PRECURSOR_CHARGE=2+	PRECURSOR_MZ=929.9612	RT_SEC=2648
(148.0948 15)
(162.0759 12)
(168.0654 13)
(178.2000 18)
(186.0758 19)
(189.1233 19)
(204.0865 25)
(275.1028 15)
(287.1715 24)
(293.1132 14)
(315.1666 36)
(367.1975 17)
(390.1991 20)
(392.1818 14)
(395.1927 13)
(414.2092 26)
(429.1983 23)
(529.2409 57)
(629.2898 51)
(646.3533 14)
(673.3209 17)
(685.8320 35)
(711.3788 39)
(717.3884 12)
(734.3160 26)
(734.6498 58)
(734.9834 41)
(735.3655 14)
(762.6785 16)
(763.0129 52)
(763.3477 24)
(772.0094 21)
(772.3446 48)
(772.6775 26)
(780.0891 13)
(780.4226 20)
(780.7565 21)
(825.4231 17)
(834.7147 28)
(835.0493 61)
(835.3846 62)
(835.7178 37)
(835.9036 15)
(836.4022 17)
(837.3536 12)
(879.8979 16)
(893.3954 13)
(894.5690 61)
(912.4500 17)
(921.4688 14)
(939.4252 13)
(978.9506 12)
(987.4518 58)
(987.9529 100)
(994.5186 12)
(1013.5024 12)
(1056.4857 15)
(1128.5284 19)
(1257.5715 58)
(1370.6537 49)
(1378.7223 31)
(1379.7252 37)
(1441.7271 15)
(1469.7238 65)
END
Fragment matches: 189.12 = y2, 390.20 = y5, 414.21 = b3, 711.38 = b6, 825.42 = b7, 912.45 = b8, 1013.50 = b9, 1128.53 = b10, 1257.57 = b11, 629.29 = b11²⁺, 1370.65 = b12, 685.83 = b12²⁺, 1469.72 = b13, 735.37 = b13²⁺, 835.90 = b16²⁺, 1441.73 = a13, 315.17 = TVN internal, 836.40 = b16²⁺ iso1
Call: REQPTVNSTDELVSGGLG
P(correct): 99%
Mods: none; Chemical formula: C76H127N23O31; Calculated monoisotopic mass: 1857.9068 Da; Mass error: +0.5 ppm

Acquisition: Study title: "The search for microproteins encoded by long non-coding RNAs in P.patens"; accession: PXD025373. The sample under study is from Physcomitrium patens. Sample details: material: gametophore; extract: endogenous peptides. The analysis was done without digesting the sample with a protease. Instrument and fragmentation method: Q Exactive HF, HCD.